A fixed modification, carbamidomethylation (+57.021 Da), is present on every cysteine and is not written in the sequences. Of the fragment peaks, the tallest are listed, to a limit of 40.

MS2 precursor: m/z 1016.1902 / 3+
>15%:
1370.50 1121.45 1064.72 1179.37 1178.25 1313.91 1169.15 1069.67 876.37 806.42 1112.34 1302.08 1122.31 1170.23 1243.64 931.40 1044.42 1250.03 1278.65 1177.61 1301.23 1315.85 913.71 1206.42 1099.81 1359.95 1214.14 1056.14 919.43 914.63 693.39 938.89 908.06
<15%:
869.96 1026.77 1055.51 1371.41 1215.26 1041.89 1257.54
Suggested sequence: DTLSGSEGPSIGIALSGGGLRAMILGSGALSAM [0.90]
PTMs: none
Mass error: +0.4 ppm
Matched intensity: 55%
Bond coverage: 13 of 32
Protein's organism: Schizosaccharomyces pombe
Measured neutral mass: 3045.549 Da
Assignments:
| m/z | ion |
|---|---|
| 1370.50 | b30^2 |
| 1121.45 | y12 |
| 1064.72 | b23^2 |
| 1179.37 | y26^2 |
| 1313.91 | b29^2 |
| 806.42 | y9 |
| 1122.31 | y12 isotope |
| 1243.64 | y27^2 |
| 931.40 | b10 |
| 1044.42 | b11 |
| 1250.03 | b27^2 |
| 1177.61 | b25^2 |
| 1315.85 | y29^2 |
| 1206.42 | b26^2 |
| 919.43 | y10 |
| 693.39 | y8 |
| 1055.51 | b23-H2O^2 |

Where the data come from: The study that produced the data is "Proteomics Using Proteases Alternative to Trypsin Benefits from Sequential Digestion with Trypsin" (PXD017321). Derived from Schizosaccharomyces pombe OY26. Cells lysed in RIPA with protease inhibitors, short in-gel run on 4-12% Bis-Tris gel, reduction/alkylation, in-gel digestion (AspN or GluC, 16 h), C18 StageTip desalting; nanoLC C18 110 min gradient, Orbitrap Elite, top-20 CID in ion trap. The sample: strain: oy26; material: whole cell lysate; extract: in-gel digest with AspN. Enzyme used for proteolysis: Asp-N. Recorded with CID fragmentation (instrument: LTQ Orbitrap Elite). The fragment scans are low resolution (about ±0.5 m/z).